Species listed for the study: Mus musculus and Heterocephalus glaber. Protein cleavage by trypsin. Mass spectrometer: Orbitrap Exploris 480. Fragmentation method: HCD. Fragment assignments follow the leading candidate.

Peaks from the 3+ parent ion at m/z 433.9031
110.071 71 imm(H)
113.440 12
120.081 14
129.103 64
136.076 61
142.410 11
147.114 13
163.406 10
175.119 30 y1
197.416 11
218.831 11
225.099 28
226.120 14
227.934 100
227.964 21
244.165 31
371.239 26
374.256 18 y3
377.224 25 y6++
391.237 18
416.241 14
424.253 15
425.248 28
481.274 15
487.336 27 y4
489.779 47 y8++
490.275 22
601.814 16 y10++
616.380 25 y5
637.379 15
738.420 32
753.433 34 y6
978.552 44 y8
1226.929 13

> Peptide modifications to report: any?
Nope.

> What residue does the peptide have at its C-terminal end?
Arginine (R)

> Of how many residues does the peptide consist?
It contains 11 residues.

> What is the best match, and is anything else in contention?
PSHPQHELAKR
Probability correct: 99%
Close rivals: none in contention

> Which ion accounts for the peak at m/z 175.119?
The peak at m/z 175.119 is assigned to y1, which represents the last residue (R), charge 1+.

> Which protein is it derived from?
Cystathionine gamma-lyase (Cth, Q8VCN5, Mus musculus), residues 294 to 304; it is shared, with other genes numbering 2.